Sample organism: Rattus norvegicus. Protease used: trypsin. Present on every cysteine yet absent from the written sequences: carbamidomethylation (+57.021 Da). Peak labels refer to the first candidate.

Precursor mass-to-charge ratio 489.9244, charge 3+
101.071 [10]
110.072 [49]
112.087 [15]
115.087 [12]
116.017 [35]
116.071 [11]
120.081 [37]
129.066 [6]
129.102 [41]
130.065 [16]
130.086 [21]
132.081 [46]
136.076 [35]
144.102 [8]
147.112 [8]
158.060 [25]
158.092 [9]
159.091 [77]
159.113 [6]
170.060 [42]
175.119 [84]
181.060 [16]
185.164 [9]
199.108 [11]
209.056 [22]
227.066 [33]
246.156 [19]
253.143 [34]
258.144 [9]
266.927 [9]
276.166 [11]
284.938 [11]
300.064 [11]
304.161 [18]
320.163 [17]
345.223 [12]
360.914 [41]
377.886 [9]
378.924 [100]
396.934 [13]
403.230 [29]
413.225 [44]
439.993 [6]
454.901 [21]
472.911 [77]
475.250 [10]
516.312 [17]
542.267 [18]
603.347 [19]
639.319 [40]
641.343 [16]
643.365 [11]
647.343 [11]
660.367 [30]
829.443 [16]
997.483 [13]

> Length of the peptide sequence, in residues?
11 amino acid residues.

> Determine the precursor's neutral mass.
1466.751 Da, obtained as 3 × (m/z − 1.00728).

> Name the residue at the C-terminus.
That is arginine (R).

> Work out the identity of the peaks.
{"175.119": "y1 +R", "276.166": "y2 +T", "413.225": "y3 +H", "542.267": "y4 +E", "639.319": "y5 +P", "320.163": "y5^2", "997.483": "y8 +PFN", "641.343": "y10^2 +KR", "158.092": "b2^2 +WK", "829.443": "b6", "110.072": "imm H", "112.087": "imm R-NH3", "120.081": "imm F", "159.091": "imm W"}

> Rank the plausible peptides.
WKRPFNPEHTR [high]

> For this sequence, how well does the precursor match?
The mass error is -1.2 ppm, as the calculated m/z is 489.9250.

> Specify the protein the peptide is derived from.
Alpha-1-antiproteinase (Serpina1, P17475), residues 212 to 222; number of other genes with the same peptide: 1.

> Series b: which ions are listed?
b2 and b6.

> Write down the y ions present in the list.
y1, y2, y3, y4, y5, y8 and y10.